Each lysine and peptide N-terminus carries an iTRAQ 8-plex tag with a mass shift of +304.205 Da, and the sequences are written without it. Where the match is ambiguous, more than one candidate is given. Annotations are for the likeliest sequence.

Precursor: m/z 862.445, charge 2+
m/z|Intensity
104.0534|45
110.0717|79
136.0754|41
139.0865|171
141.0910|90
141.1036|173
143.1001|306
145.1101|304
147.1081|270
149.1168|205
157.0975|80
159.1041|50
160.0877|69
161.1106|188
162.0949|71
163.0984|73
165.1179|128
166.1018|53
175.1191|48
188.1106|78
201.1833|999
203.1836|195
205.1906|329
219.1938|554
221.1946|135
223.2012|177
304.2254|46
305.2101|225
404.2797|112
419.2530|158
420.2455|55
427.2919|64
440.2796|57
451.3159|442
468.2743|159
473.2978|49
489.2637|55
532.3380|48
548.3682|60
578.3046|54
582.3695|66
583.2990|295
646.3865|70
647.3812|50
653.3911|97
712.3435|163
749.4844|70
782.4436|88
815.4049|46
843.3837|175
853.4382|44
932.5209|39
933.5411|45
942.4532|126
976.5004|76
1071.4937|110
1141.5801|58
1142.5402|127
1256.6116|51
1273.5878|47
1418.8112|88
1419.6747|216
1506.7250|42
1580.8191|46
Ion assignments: Imm-M = 104.0534 | Imm-Y = 136.0754 | cleaved tag = 305.2101 | a1 = 440.2796 | y1 = 451.3159 | b1 = 468.2743 | b2 = 583.2990 | y3 = 653.3911 | b3 = 712.3435 | y4 = 782.4436 | b4 = 843.3837 | prec-H2O²⁺ = 853.4382 | b5 = 942.4532 | b6 = 1071.4937 | y7 = 1141.5801 | b7 = 1142.5402 | y8 = 1256.6116 | b8 = 1273.5878
Rank 1: YDEMVEAMK (0.99)
Explained intensity: 27%
Cleavages seen: 8 of 8
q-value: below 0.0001
Protein's organism: Acanthochromis polyacanthus

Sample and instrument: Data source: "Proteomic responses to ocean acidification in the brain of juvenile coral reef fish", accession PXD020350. The sample analysed here came from Acanthochromis polyacanthus. Sample conditions: material: whole brain; time: juvenile, 5 weeks old; extract: protein, tryptic peptides, SCX fractionated; mixed channels: control and elevated CO2 (short-term, long-term, inter-generational) for sensitive and tolerant parental phenotypes. Digested with trypsin. MS instrument: Q Exactive HF.